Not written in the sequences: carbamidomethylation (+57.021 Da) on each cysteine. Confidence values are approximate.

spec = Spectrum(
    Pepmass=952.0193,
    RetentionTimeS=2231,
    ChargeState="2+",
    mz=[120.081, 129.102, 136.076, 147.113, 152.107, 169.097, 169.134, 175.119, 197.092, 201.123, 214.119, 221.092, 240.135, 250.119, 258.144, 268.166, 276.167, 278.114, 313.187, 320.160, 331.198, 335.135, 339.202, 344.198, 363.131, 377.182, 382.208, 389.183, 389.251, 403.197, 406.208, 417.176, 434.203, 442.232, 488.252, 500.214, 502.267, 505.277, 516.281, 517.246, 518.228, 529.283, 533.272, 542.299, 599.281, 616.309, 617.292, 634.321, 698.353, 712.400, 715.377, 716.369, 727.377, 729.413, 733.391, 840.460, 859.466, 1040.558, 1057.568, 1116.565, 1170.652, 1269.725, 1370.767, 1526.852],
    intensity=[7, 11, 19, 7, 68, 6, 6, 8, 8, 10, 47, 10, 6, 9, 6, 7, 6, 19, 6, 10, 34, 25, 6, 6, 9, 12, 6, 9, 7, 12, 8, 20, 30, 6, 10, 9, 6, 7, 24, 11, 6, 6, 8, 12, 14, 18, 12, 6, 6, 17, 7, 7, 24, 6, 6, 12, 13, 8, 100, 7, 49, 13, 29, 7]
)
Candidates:
- VNYGVTVLPTFK(cr)GQPSK (prob. 0.90)
PTMs: crotonylation on K12
Chemical formula: C89H139N21O25
Calculated monoisotopic mass: 1902.0251 Da
Precursor error: -0.6 ppm
Matched intensity: 75%
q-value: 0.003
Protein's organism: Escherichia coli
Neutral mass: 1902.024 Da
Peak assignments: 1057.568 [y_9], 1170.652 [y_10], 214.119 [b_2], 331.198 [y_3], 434.203 [b_4], 1370.767 [y_12], 335.135 [int. NYG], 516.281 [y_5], 727.377 [int. PTFK(cr)GQ], 417.176 [b_4-NH3], 136.076 [imm. Y], 278.114 [int. NY], 616.309 [b_6-H2O], 712.400 [y_6], 1269.725 [y_11], 859.466 [y_7], 542.299 [int. PTFK(cr)], 617.292 [b_6-NH3], 377.182 [b_3], 129.102 [y_1-H2O], 320.160 [int. YGV], 201.123 [int. VT], 221.092 [int. YG], 250.119 [int. NY-CO], 533.272 [b_5], 197.092 [b_2-NH3], 406.208 [a_4], 120.081 [imm. F], 147.113 [y_1], 505.277 [a_5], 715.377 [b_7-H2O], 1526.852 [y_14], 716.369 [b_7-NH3], 344.198 [int. FK(cr)], 382.208 [int. K(cr)GQ], 502.267 [int. TFK(cr)G], 529.283 [y_9^2+], 442.232 [y_4-NH3], 634.321 [b_6], 258.144 [int. GVT], 313.187 [y_3-H2O], 733.391 [b_7], 240.135 [int. GVT-H2O]

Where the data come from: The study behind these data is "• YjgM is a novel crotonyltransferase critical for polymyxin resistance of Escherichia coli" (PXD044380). Material from Escherichia coli was analysed. Digestion was done with trypsin. The spectra come from Q Exactive, and fragmentation was by HCD.